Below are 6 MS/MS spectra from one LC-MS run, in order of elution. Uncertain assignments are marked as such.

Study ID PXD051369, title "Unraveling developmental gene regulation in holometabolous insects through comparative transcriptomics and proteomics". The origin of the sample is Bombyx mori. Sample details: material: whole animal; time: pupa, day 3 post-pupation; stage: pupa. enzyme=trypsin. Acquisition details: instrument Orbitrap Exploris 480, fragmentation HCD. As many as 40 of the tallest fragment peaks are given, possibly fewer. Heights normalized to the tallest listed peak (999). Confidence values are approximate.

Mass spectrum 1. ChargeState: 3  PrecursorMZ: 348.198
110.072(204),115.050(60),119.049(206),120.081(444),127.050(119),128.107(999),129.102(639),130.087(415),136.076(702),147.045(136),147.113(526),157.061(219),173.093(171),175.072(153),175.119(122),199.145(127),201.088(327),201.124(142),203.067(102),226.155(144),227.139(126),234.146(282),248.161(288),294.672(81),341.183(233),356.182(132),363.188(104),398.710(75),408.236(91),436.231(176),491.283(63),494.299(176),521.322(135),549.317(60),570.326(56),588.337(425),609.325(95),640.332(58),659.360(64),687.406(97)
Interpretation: [Acetyl]-LAEVPKDTK
Match probability: 0.85
Alternatives: n/a
Molecular formula: C46H79N11O16 | Backbone bonds with an ion: 7 of 8 | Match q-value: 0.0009
Interpreted peaks: 147.113 y_1+, 248.161 y_2+, 363.188 y_3+, 491.283 y_4+, 588.337 y_5+, 294.672 y_5++, 687.406 y_6+, 227.139 b_2+, 356.182 b_3+, 129.102 y_1-H2O+, 130.087 y_1-NH3+, 173.093 y_3-H2O++, 570.326 y_5-H2O+, 128.107 a_1+, 199.145 a_2+, 201.088 internal-AE, 226.155 internal-PK, 341.183 internal-PKD

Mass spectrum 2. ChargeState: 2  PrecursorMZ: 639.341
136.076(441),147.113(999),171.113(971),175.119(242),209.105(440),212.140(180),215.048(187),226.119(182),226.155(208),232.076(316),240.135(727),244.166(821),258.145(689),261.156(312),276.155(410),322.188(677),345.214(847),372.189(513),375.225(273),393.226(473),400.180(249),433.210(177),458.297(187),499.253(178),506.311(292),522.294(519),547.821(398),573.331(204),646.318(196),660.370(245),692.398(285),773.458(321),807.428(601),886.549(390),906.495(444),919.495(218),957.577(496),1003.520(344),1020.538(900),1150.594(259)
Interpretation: [Formyl]-TKNVDAVFVEK
Match probability: 0.80
Alternatives: TK[Formyl]NVDAVFVEK 0.10
Interpreted peaks, assuming the first: 147.113 y_1+, 276.155 y_2+, 375.225 y_3+, 522.294 y_4+, 692.398 y_6+, 807.428 y_7+, 906.495 y_8+, 1020.538 y_9+, 258.145 b_2+, 372.189 b_3+, 1003.520 y_9-NH3+, 240.135 b_2-H2O+, 433.210 internal-DAVF

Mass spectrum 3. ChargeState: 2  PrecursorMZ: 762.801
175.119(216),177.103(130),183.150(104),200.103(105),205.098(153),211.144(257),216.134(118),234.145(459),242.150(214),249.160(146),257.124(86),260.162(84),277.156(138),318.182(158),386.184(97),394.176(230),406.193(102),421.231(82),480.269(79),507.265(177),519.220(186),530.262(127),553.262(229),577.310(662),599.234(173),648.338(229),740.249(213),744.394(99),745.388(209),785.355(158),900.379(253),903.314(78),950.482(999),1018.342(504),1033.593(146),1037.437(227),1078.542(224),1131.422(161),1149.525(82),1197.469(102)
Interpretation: C[Pyro-carbamidomethyl]AIC[Carbamidomethyl]HDYDLC[Carbamidomethyl]SK
Match probability: 0.70
Alternatives: n/a
Interpreted peaks: 234.145 y_2+, 394.176 y_3+, 507.265 y_4+, 785.355 y_6+, 900.379 y_7+, 1037.437 y_8+, 519.220 y_8++, 1197.469 y_9+, 599.234 y_9++, 740.249 b_6+, 903.314 b_7+, 1018.342 b_8+, 1131.422 b_9+, 216.134 y_2-H2O+

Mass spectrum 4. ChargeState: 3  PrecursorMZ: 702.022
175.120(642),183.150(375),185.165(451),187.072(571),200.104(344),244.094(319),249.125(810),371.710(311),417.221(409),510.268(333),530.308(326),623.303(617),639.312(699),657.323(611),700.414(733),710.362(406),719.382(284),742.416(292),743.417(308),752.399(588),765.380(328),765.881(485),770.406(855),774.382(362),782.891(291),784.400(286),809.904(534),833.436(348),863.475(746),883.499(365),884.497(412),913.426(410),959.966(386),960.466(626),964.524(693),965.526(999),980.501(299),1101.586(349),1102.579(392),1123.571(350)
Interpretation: QVGHNSPLFPLESATSYQK picked at isotope +1
Match probability: 0.60
Alternatives: n/a
Interpreted peaks: 913.426 y_8+, 1123.571 y_10+, 784.400 y_14++, 623.303 b_6+, 833.436 b_8+, 417.221 b_8++, 980.501 b_9+

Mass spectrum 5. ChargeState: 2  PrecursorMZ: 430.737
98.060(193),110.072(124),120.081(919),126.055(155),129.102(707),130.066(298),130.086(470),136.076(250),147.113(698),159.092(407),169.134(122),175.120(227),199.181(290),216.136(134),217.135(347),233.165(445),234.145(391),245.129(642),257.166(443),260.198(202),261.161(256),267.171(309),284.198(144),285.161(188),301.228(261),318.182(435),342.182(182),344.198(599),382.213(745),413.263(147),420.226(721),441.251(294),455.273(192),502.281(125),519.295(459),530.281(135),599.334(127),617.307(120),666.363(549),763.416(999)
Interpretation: PPFVWSK
Match probability: 0.99
Alternatives: n/a
Molecular formula: C44H61N9O9 | Backbone bonds with an ion: 6 of 6 | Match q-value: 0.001
Interpreted peaks: 147.113 y_1+, 234.145 y_2+, 420.226 y_3+, 519.295 y_4+, 666.363 y_5+, 763.416 y_6+, 382.213 y_6++, 342.182 b_3+, 441.251 b_4+, 129.102 y_1-H2O+, 130.086 y_1-NH3+, 216.136 y_2-H2O+, 217.135 internal-PF-CO, 245.129 internal-PF, 344.198 internal-PFV, 530.281 internal-PFVW, 617.307 internal-PFVWS, 120.081 immonium F, 159.092 immonium W

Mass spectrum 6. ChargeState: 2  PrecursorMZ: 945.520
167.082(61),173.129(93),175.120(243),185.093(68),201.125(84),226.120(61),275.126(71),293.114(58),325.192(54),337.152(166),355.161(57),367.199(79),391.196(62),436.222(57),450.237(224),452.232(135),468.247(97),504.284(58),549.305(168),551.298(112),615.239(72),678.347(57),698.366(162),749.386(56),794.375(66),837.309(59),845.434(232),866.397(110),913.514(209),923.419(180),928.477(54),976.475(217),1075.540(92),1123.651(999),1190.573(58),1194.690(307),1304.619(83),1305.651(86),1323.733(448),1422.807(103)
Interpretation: D[Dehydrated]GVLTVEAPLPQLAITDR
Match probability: 0.75
Alternatives: DGVLT[Dehydrated]VEAPLPQLAITDR 0.10
Interpreted peaks, assuming the first: 175.120 y_1+, 391.196 y_3+, 504.284 y_4+, 913.514 y_8+, 1123.651 y_10+, 1194.690 y_11+, 1323.733 y_12+, 1422.807 y_13+, 367.199 b_4+, 468.247 b_5+, 450.237 b_5-H2O+, 549.305 b_6-H2O+, 678.347 b_7-H2O+, 749.386 b_8-H2O+, 226.120 a_3+, 173.129 internal-TV-CO, 201.125 internal-TV